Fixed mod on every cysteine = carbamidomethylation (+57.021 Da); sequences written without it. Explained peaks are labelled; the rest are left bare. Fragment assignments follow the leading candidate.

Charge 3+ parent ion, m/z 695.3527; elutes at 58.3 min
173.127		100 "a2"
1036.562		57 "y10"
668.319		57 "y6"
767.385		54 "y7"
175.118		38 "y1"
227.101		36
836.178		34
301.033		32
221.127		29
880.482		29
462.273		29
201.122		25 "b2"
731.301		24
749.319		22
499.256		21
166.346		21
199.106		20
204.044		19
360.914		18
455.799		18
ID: SLPSGEGGYTVGVLVNANHGR
Confidence: 0.90
Modified residues: none; Theoretical neutral mass: 2083.0447 Da; Cleavages seen: 5 of 20

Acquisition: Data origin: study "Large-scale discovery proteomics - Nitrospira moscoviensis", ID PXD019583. Sampled organism(s): Nitrospira moscoviensis. Soluble proteins: bead/sonication lysis, TCA precipitation, urea, DTT/IAM, trypsin, high pH RP fractionation (8 fractions). Membranes: French press, ultracentrifugation, DDM solubilisation, LysC/trypsin/chymotrypsin digests, Oasis HLB. Nano-LC DDA on Q Exactive Plus, duplicate injections. Conditions of this sample: run type: fraction series; strain: M-1; genome: NZ_CP011801.1; material: cells; medium: NOB mineral salts medium with nitrite; setting: membrane bioreactor, steady state; extract: soluble protein fraction, high pH reversed-phase fractionated; fraction: high pH fraction 5. The proteins had been digested by trypsin.